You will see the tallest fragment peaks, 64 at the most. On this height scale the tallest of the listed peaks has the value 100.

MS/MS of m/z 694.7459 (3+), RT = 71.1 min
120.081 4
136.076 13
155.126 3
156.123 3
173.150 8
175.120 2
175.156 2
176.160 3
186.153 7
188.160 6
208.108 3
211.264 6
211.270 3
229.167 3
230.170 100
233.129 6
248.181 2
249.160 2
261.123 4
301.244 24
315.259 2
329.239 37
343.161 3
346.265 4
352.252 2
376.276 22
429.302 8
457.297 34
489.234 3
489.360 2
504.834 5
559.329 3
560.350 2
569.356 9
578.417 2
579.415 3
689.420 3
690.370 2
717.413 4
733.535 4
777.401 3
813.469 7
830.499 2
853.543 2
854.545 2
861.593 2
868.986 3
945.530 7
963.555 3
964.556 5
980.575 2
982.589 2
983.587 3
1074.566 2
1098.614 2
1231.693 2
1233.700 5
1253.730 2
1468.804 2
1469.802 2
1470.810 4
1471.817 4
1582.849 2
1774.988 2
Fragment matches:
ion	m/z
y_1	376.28
y_2	733.54
y_3	861.59
y_4^2	504.83
y_5^2	569.36
y_9^2	813.47
b_1	329.24
b_2	457.30
b_4	717.41
b_5	830.50
b_6	945.53
b_7	1074.57
y_5-H2O^2	560.35
y_10-NH3^2	868.99
a_1	301.24
a_2	429.30
a_4	689.42
internal-PY-CO	233.13
internal-PY	261.12
internal-PYLD	489.23
imm F	120.08
imm Y	136.08
cleaved tag	230.17
Best hit: [+229.1629]-VQPYLDEFQK[+229.1629]K[+229.1629] [0.99]
Modified residues: a TMT 6/10/11-plex tag on the N-terminus, a TMT 6/10/11-plex tag on K10 and a TMT 6/10/11-plex tag on K11
Monoisotopic mass: 2081.2130 Da
Precursor mass error: +1.4 ppm
Share of listed intensity explained: 71%
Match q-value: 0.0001
Order not fixed by the main ion series: P3-Y4

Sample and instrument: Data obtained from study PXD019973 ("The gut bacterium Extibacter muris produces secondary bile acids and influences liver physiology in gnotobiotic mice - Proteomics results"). The sample under study is from Mus musculus. Sample details: material: liver. Proteolysis: trypsin. For these measurements the instrument was Q Exactive HF.